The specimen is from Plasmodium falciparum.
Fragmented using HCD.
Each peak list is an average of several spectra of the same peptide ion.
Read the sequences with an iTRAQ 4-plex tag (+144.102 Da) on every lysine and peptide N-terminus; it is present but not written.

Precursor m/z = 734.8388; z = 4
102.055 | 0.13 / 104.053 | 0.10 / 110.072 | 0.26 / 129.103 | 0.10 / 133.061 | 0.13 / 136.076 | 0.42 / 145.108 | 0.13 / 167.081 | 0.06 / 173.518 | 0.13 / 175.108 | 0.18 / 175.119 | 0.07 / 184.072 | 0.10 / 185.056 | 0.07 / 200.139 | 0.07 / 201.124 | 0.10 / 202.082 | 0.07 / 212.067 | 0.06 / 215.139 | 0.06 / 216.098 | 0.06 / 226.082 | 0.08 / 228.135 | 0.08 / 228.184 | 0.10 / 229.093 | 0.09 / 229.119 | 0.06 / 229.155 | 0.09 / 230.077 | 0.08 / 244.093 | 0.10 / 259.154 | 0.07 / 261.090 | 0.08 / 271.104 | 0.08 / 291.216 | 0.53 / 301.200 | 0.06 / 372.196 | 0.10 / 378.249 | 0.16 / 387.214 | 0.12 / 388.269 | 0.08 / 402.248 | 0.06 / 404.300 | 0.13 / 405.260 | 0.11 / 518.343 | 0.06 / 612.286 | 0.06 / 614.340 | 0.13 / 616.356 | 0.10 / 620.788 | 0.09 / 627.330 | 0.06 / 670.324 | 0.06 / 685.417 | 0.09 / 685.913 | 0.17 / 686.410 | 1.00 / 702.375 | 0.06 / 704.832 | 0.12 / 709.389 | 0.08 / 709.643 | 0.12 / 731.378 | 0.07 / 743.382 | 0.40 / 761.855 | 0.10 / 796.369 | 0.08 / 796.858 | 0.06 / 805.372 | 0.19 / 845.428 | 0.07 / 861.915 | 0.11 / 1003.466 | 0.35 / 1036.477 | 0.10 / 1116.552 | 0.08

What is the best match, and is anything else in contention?
NQINEMEIISNS(ph)VEENHDTHSK
Assignment confidence: highly likely, 90%
Also possible: NQINEMEIIS(ph)NSVEENHDTHSK (less likely, 10%)
These differ only in where the modification sits.

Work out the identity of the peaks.
imm. E 102.06, imm. M 104.05, imm. H 110.07, tag ion 145.11, b1 259.15, y1 291.22, y2 378.25, b2 387.21, b4 614.34, y4 616.36, y9^2+ 620.79, y10^2+ 670.32, y11-H3PO4^2+ 704.83, y5 731.38, b5 743.38, y12-H3PO4^2+ 761.86, y13-H3PO4^2+ 805.37, y14-H3PO4^2+ 861.92, b7 1003.47, b8 1116.55

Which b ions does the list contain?
b1, b2, b4, b5, b7 and b8.

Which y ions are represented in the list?
y1, y2, y4, y5, y9 and y10.

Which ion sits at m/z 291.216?
The peak at m/z 291.216 comes from y1, that is, the last residue (K), charge 1+.